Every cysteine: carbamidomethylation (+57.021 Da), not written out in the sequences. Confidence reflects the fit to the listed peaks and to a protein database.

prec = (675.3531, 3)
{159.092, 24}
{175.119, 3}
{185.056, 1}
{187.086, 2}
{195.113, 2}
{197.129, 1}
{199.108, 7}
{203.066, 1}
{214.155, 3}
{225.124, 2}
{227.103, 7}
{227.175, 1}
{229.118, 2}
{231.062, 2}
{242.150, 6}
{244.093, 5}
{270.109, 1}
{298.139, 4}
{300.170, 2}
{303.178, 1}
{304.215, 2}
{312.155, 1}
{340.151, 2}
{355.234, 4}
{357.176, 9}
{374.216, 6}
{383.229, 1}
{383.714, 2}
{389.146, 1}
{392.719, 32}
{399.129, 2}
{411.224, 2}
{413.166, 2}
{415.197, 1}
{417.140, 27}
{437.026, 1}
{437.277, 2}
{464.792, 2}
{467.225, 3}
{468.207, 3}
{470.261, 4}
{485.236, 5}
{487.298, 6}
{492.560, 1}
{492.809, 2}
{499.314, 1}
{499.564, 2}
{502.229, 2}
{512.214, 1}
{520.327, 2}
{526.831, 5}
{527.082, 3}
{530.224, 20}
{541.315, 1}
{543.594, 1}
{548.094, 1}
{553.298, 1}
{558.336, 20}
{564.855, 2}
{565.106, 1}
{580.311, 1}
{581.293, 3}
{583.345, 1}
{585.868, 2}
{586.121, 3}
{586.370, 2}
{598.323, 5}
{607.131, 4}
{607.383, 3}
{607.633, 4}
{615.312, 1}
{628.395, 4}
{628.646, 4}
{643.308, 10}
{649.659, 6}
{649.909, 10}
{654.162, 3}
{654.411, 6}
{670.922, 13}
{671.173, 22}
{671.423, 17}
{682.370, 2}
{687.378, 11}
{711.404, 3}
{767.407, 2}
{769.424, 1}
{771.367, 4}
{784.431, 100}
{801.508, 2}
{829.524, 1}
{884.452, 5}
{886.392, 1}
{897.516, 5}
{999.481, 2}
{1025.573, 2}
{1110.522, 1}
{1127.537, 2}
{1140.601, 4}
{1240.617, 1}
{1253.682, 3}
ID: DDWLIQLDQIPEAIAQR
Estimated confidence: 99%
Modified residues: none
Formula: C90H142N24O29
Theoretical neutral mass: 2023.0375 Da
Precursor mass error: +0.0 ppm
Bonds covered: 15 of 16
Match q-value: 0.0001
Taxon: Synechocystis sp.
Neutral mass: 2023.037 Da
Peaks accounted for:
159.092,Imm-W
175.119,y1
199.108,internal-PE-CO
203.066,a2
214.155,internal-IQ-CO
227.103,internal-PE
227.175,internal-LI
229.118,internal-LD
231.062,b2
242.150,internal-IQ
244.093,internal-DQ
298.139,internal-PEA
300.170,internal-WL
303.178,y2
355.234,internal-LIQ
357.176,internal-QLD
374.216,y3
383.714,y7-H2O 2+
389.146,a3
392.719,y7 2+
399.129,b3-H2O
411.224,internal-IPEA
415.197,internal-DWL
417.140,b3
470.261,internal-IQLD
485.236,internal-QLDQ
487.298,y4
502.229,a4
512.214,b4-H2O
530.224,b4
541.315,y5-NH3
558.336,y5
615.312,a5
643.308,b5
682.370,y12-H2O 2+
687.378,y6
767.407,y7-NH3
771.367,b6
784.431,y7
884.452,b7
897.516,y8
999.481,b8
1025.573,y9
1127.537,b9
1140.601,y10
1240.617,b10
1253.682,y11

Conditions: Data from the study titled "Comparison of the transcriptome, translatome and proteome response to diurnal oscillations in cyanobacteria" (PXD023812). Sample: Synechocystis sp. PCC 6803 substr. GT-I. Sample details: strain: PCC 6803 substrain GT-I; material: cells; medium: BG-11; setting: turbidostat photobioreactor, artificial day-night light regime, 7% CO2. The proteins had been digested by trypsin. Data were collected with HCD fragmentation on Q Exactive HF.